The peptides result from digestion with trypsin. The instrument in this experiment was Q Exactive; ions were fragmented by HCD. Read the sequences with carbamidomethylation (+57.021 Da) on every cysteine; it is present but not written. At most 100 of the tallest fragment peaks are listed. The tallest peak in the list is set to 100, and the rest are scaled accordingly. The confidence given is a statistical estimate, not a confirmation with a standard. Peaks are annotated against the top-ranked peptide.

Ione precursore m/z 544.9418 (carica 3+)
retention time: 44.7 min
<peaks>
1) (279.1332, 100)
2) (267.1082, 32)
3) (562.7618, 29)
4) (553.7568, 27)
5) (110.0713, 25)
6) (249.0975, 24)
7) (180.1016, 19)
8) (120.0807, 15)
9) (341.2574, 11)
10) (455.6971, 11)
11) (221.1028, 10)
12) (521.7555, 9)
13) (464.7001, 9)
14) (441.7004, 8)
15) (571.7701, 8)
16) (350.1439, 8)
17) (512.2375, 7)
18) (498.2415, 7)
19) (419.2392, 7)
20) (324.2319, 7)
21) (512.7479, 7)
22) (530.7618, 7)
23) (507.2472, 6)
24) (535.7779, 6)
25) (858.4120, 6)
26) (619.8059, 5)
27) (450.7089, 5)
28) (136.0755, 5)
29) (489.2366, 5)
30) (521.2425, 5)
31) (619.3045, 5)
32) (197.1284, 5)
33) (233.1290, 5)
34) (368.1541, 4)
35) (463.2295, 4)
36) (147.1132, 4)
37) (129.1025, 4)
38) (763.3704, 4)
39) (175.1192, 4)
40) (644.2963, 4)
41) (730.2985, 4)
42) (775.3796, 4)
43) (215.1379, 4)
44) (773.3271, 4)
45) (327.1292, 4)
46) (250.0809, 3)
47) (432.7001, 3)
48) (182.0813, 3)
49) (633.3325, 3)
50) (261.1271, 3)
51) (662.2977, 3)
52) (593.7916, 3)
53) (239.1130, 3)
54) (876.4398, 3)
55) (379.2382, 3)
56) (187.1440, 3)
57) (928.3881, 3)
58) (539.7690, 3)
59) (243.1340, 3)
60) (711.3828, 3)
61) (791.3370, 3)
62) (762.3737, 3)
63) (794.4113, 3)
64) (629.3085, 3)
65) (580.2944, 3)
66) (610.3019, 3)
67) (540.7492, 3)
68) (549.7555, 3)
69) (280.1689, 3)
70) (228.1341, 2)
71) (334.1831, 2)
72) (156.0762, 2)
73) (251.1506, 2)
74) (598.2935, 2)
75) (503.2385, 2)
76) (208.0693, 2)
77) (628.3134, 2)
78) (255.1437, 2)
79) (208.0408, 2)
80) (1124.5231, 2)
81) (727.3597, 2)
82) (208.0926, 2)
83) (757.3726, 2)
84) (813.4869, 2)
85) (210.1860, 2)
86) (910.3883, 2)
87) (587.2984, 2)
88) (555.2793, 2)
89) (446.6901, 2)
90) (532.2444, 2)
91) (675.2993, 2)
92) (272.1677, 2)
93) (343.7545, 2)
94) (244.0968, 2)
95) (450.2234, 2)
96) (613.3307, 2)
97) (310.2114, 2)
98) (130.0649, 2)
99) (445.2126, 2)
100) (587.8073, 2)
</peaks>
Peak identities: 182.0813 y1, 279.1332 y2, 633.3325 y10++, 267.1082 b2, 368.1541 b3, 644.2963 b5, 791.3370 b6, 928.3881 b7, 464.7001 b7++, 521.2425 b8++, 571.7701 b9++, 628.3134 b10++, 249.0975 b2-H2O, 350.1439 b3-H2O, 463.2295 b4-H2O, 773.3271 b6-H2O, 910.3883 b7-H2O, 455.6971 b7-H2O++, 512.2375 b8-H2O++, 1124.5231 b9-H2O, 562.7618 b9-H2O++, 619.3045 b10-H2O++, 239.1130 a2, 187.1440 TL-CO internal, 197.1284 VP internal, 215.1379 TL internal, 251.1506 HL internal, 310.2114 LVP internal, 110.0713 Imm-H, 136.0755 Imm-Y, 619.8059 b10-H2O++ 13C
Candidates:
1) EHTLYM(+15.99)HLTLVPY, probability 99%
Mods: oxidation on M6
Share of listed intensity explained: 52%
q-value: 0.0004
Specificity: one end was not made by the enzyme
Stretches of unproven order: E1-H2, L4-Y5